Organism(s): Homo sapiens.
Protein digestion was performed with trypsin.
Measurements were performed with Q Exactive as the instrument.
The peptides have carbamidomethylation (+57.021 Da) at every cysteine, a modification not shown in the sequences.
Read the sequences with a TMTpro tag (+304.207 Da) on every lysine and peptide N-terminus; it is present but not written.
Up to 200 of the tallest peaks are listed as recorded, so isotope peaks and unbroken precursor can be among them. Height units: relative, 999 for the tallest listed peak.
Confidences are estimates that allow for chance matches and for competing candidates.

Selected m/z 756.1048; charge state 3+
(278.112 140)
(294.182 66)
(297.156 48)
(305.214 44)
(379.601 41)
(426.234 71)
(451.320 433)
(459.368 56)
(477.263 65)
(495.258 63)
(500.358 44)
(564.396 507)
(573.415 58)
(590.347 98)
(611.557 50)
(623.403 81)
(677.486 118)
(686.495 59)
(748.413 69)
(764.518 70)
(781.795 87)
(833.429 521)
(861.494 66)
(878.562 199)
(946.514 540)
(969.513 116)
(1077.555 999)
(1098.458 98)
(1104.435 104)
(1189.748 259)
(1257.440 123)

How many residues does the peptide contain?
It has 15 residues.

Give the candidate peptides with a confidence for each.
* GDLQDLMPTINSLIK, probability 99%

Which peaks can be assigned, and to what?
451.320 y1; 677.486 y3; 764.518 y4; 878.562 y5; 1189.748 y8; 477.263 b2; 590.347 b3; 833.429 b5; 946.514 b6; 1077.555 b7; 426.234 PTIN internal; 305.214 intact tag

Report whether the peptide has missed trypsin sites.
Missed cleavages: none.

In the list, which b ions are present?
b2, b3, b5, b6 and b7.

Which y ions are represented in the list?
y1, y3, y4, y5 and y8.

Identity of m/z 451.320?
The m/z 451.320 peak is y1, meaning the last residue (K), charge 1+.